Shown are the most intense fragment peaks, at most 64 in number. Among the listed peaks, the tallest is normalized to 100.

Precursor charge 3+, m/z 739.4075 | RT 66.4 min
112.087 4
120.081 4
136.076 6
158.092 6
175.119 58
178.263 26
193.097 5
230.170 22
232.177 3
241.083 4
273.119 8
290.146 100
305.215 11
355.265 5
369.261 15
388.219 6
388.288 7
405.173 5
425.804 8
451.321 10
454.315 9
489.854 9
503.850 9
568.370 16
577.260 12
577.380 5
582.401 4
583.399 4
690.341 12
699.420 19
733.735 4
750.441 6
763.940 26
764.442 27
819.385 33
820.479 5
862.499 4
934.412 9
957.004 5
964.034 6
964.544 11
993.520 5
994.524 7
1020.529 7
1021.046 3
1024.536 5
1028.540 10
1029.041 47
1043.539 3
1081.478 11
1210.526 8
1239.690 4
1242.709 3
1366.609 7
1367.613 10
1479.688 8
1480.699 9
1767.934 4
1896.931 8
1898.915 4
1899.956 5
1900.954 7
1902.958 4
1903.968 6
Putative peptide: (+304.21)-K(+304.21)LGVEFDEITADDR
Chance of being right: 0.99
Modifications: a TMTpro tag on the N-terminus and a TMTpro tag on K1
Elemental formula: C85[13C]14H160N20[15N]4O32
Monoisotopic mass: 2215.1982 Da
Error: +1.1 ppm
Share of listed intensity explained: 65%
Cleavages seen: 12 of 13
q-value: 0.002
Measured neutral mass: 2215.201 Da
Cleavage: one end was not made by the enzyme
Order not fixed by the main ion series: T10-A11
Explained peaks: 112.087 (imm(R-NH3)); 120.081 (imm(F)); 158.092 (y1-NH3); 175.119 (y1); 273.119 (y2-NH3); 290.146 (y2); 305.215 (tag ion); 369.261 (b1++); 405.173 (y3); 425.804 (b2++); 454.315 (b3++); 503.850 (b4++); 568.370 (b5++); 577.260 (y5); 690.341 (y6); 699.420 (b7++); 733.735 (p-NH3+++); 763.940 (b8++); 764.442 (b8++ isotope); 819.385 (y7); 820.479 (b9++); 862.499 (b10-NH3++); 934.412 (y8); 964.034 (b12++); 964.544 (b12++ isotope); 1081.478 (y9); 1210.526 (y10); 1366.609 (y12); 1367.613 (y12 isotope); 1479.688 (y13); 1480.699 (y13 isotope)

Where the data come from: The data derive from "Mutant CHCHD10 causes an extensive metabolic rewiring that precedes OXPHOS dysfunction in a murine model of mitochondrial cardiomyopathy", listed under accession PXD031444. The sample was obtained from Mus musculus. Sample conditions: material: heart. Proteins were cut into peptides with trypsin. For these measurements the instrument was Orbitrap Fusion Lumos and fragmentation was done by HCD.